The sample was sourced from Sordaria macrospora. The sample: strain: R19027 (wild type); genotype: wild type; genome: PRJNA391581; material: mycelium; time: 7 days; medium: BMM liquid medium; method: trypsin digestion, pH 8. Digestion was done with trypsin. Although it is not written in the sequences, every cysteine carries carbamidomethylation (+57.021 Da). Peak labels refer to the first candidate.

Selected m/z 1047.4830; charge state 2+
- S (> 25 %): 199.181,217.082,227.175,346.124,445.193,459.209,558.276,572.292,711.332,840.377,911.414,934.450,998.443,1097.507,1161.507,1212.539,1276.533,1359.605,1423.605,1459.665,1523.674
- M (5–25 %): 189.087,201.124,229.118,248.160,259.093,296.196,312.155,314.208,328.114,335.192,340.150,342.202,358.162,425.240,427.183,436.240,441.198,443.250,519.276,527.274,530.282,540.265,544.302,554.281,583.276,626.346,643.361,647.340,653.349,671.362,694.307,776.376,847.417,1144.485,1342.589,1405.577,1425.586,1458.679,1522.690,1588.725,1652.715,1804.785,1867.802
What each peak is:
ion	m/z
y12+	1423.605
y9+	998.443
y11+	1276.533
internal SEE	346.124
y12-CH4SO+	1359.605
y10+	1161.507
y11-CH4SO+	1212.539
y8+	911.414
y9-CH4SO+	934.450
a2+	199.181
internal SE	217.082
internal SEEV	445.193
internal LSEE	459.209
b2+	227.175
y7+	840.377
y10-CH4SO+	1097.507
y6+	711.332
b5+	572.292
y8-CH4SO+	847.417
y5+	583.276
b6+	671.362
b5-H2O+	554.281
y4+	436.240
y7-CH4SO+	776.376
y3+	335.192
b4-H2O+	425.240
y13+	1522.690
internal SEE-H2O	328.114
y16+	1867.802
b6-H2O+	653.349
b3+	314.208
y5-CH4SO+	519.276
internal EE	259.093
y6-CH4SO+	647.340
internal EEV-H2O	340.150
b3-H2O+	296.196
internal EEV	358.162
internal TS	189.087
y13-CH4SO+	1458.679
internal LS	201.124
b4+	443.250
a6+	643.361
y6-NH3+	694.307
internal EV	229.118
y10-NH3+	1144.485
y2+	248.160
First choice: LLSEEVFDYSAEQM[Oxidation]TSTK
Certainty: confident
Formula: C90H140N20O35S | Intensity explained: 82% | Cleavages seen: 15 of 17 | Source protein: Importin N-terminal domain-containing protein (SMACR_02502, A0A8S8ZG42) | Residues: 153-170 | Neutral mass: 2092.951 Da